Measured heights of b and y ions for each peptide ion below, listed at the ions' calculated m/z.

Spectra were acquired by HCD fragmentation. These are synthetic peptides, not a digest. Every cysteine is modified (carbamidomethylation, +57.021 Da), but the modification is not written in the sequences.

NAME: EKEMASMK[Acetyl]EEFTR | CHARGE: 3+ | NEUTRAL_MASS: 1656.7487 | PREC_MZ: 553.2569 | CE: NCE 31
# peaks
[681.320, 100] [y5]
[851.426, 46] [y6]
[552.278, 44] [y4]
[423.235, 28] [y3]
[426.217, 17] [y6 2+]
[276.167, 13] [y2]
[175.119, 12] [y1]
[807.338, 8] [b7]
[258.145, 6] [b2]
[491.737, 6] [y7 2+]
[589.265, 6] [b5]
[982.466, 6] [y7]
[518.228, 5] [b4]
[676.297, 5] [b6]
[387.187, 4] [b3]
[535.253, 2] [y8 2+]
[977.443, 2] [b8]

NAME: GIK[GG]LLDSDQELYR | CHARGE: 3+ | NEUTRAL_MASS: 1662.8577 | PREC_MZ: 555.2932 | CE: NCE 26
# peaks
[580.309, 100] [y4]
[747.383, 96] [y11 2+]
[451.266, 81] [y3]
[338.182, 47] [y2]
[708.367, 46] [y5]
[639.419, 37] [b5]
[413.251, 35] [b3]
[526.335, 28] [b4]
[1025.453, 25] [y8]
[171.113, 24] [b2]
[910.427, 22] [y7]
[823.394, 20] [y6]
[754.446, 18] [b6]
[956.505, 14] [b8]
[175.119, 12] [y1]
[354.687, 11] [y5 2+]
[569.772, 11] [y9 2+]
[626.314, 10] [y10 2+]
[1138.537, 10] [y9]
[841.478, 9] [b7]
[455.717, 8] [y7 2+]
[478.756, 8] [b8 2+]
[513.230, 8] [y8 2+]
[412.201, 7] [y6 2+]
[607.307, 6] [b10 2+]
[377.727, 5] [b6 2+]
[1084.563, 5] [b9]
[1213.606, 5] [b10]
[421.243, 4] [b7 2+]
[542.785, 4] [b9 2+]
[226.137, 3] [y3 2+]

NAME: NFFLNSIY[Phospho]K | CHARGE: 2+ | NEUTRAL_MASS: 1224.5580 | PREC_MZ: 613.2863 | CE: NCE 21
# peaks
[964.454, 100] [y7]
[262.119, 53] [b2]
[817.386, 49] [y6]
[409.187, 37] [b3]
[704.302, 35] [y5]
[556.265, 14] [y8 2+]
[590.259, 12] [y4]
[522.271, 10] [b4]
[390.142, 9] [y2]
[482.731, 8] [y7 2+]
[503.227, 5] [y3]
[636.314, 3] [b5]
[147.113, 2] [y1]
[723.346, 1] [b6]
[1079.460, 1] [b8]
[1111.522, 1] [y8]

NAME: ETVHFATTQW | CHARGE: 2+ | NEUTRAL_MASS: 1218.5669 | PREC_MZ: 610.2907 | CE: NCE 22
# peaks
[1015.484, 100] [b9]
[205.097, 99] [y1]
[786.378, 29] [b7]
[887.426, 25] [b8]
[685.330, 21] [b6]
[333.156, 20] [y2]
[508.246, 11] [b9 2+]
[434.203, 8] [y3]
[614.293, 8] [b5]
[535.251, 6] [y4]
[444.217, 4] [b8 2+]
[467.225, 4] [b4]
[890.416, 2] [y7]
[989.484, 2] [y8]
[231.098, 1] [b2]
[606.288, 1] [y5]

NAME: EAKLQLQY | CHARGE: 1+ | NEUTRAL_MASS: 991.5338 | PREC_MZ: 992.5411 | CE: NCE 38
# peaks
[442.266, 100] [b4]
[329.182, 25] [b3]
[570.325, 25] [b5]
[310.140, 11] [y2]
[683.409, 9] [b6]
[182.081, 8] [y1]
[201.087, 7] [b2]

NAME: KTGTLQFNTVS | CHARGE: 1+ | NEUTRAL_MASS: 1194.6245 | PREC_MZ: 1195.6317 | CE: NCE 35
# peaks
[629.362, 100] [b6]
[776.430, 84] [b7]
[890.473, 67] [b8]
[1090.589, 58] [b10]
[501.303, 53] [b5]
[991.521, 46] [b9]
[388.219, 19] [b4]
[230.150, 10] [b2]
[287.171, 7] [b3]
[695.336, 4] [y6]

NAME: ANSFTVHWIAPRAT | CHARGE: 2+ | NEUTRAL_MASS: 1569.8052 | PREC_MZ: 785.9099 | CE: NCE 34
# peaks
[814.457, 100] [y7]
[951.516, 88] [y8]
[628.378, 67] [y6]
[515.294, 66] [y5]
[444.257, 47] [y4]
[186.087, 33] [b2]
[273.119, 30] [b3]
[476.262, 28] [y8 2+]
[1151.632, 27] [y10]
[1050.584, 26] [y9]
[757.363, 17] [b7]
[943.442, 9] [b8]
[521.235, 8] [b5]
[1385.732, 8] [y12]
[1056.526, 7] [b9]
[1298.700, 7] [y11]
[693.370, 6] [y12 2+]
[576.320, 5] [y10 2+]
[649.854, 5] [y11 2+]
[420.188, 4] [b4]
[525.796, 4] [y9 2+]
[1127.563, 4] [b10]
[347.204, 3] [y3]
[620.304, 3] [b6]
[690.862, 2] [b12 2+]
[750.391, 2] [y13 2+]
[120.066, 1] [y1]

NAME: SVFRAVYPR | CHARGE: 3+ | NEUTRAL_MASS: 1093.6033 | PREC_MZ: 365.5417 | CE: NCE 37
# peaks
[454.759, 100] [y7 2+]
[605.341, 93] [y5]
[175.119, 92] [y1]
[272.172, 62] [y2]
[534.303, 34] [y4]
[435.235, 29] [y3]
[187.108, 20] [b2]
[490.277, 20] [b4]
[381.224, 19] [y6 2+]
[504.293, 14] [y8 2+]
[561.314, 6] [b5]
[660.383, 5] [b6]
[136.589, 4] [y2 2+]

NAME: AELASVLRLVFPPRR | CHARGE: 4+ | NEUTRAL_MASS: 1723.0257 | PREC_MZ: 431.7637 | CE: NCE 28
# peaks
[508.656, 100] [y13 3+]
[470.961, 42] [y12 3+]
[201.087, 17] [b2]
[447.282, 12] [y11 3+]
[551.670, 11] [y14 3+]
[670.420, 3] [y11 2+]
[263.166, 2] [y4 2+]
[314.171, 2] [b3]
[418.272, 2] [y10 3+]
[525.326, 2] [y4]
[705.938, 2] [y12 2+]
[175.119, 1] [y1]
[428.273, 1] [y3]

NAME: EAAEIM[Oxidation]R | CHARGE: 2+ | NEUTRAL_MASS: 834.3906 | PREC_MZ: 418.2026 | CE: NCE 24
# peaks
[435.238, 100] [y3]
[201.087, 56] [b2]
[564.281, 55] [y4]
[322.154, 54] [y2]
[635.318, 51] [y5]
[318.163, 24] [y5 2+]
[175.119, 22] [y1]
[706.355, 5] [y6]
[272.124, 3] [b3]
[282.644, 3] [y4 2+]
[353.681, 3] [y6 2+]